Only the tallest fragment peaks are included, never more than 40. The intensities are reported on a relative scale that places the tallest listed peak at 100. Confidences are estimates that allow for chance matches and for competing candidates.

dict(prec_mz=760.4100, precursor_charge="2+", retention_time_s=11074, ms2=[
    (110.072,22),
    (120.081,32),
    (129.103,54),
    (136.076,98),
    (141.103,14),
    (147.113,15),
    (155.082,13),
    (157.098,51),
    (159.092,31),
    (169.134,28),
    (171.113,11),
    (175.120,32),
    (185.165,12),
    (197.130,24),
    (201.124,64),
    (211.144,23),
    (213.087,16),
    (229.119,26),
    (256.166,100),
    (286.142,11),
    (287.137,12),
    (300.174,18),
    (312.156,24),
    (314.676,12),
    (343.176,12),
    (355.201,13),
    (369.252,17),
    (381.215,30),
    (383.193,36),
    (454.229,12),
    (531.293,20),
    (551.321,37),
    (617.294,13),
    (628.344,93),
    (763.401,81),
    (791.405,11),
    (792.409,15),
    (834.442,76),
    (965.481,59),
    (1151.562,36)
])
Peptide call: GVVLWMAPDGLYAK
Confidence in the match: confident
Modified residues: none | Calculated mass: 1518.7905 Da | Precursor error: +9.8 ppm | Share of listed intensity explained: 65% | Bonds covered: 9 of 13 | Protein: Interferon regulatory factor 4 (IRF4, Q15306) | Measured neutral mass: 1518.805 Da
Annotation: y1 at 147.113 | y3 at 381.215 | y5 at 551.321 | y7 at 763.401 | y8 at 834.442 | y9 at 965.481 | y10 at 1151.562 | b2 at 157.098 | b3 at 256.166 | b4 at 369.252 | y2-NH3 at 201.124 | a2 at 129.103 | int. GL at 171.113 | int. PD at 213.087 | int. DGL at 286.142 | int. LW at 300.174 | int. PDGL at 383.193 | int. PDGLYA at 617.294 | imm(Y) at 136.076 | imm(W) at 159.092

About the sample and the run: Material from Homo sapiens was analysed. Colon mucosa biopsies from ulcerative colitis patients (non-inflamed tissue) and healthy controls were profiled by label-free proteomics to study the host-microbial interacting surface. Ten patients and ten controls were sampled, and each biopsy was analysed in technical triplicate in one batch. Sample conditions: material: colon mucosa biopsy (sigmoid); clinical group: ulcerative colitis (non-inflamed tissue); method: nanoLC C18, Q Exactive Plus, positive DDA, label-free. Digestion: trypsin. Tandem mass spectra were obtained by HCD.